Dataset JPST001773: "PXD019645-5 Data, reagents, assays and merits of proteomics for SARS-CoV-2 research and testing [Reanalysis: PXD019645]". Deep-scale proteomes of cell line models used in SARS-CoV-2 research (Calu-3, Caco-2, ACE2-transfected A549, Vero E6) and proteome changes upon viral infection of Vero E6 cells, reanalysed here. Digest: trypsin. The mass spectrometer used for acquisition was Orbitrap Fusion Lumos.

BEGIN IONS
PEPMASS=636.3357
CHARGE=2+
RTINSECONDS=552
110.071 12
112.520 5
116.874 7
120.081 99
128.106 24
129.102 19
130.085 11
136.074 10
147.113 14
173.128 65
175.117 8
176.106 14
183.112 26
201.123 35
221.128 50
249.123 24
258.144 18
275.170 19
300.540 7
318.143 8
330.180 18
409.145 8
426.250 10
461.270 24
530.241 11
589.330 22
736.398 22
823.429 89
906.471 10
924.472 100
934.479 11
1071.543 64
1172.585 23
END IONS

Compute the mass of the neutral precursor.
1270.657 Da, obtained as 2 × (m/z − 1.00728).

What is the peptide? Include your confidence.
- VTFTSFQSVQK - 0.99

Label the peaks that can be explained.
120.081 = Imm-F, 129.102 = y1-H2O, 130.085 = y1-NH3, 147.113 = y1, 173.128 = a2, 183.112 = b2-H2O, 201.123 = b2, 221.128 = internal TF-CO, 249.123 = internal TF, 258.144 = y2-NH3, 275.170 = y2, 330.180 = b3-H2O, 461.270 = y4, 589.330 = y5, 736.398 = y6, 823.429 = y7, 906.471 = y8-H2O, 924.472 = y8, 1071.543 = y9, 1172.585 = y10

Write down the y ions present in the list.
y1, y2, y4, y5, y6, y7, y8, y9 and y10.

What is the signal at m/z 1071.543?
m/z 1071.543 is y9: the last 9 residues (FTSFQSVQK), charge 1+.

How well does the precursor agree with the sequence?
The error is +0.9 ppm relative to the theoretical m/z of 636.3352.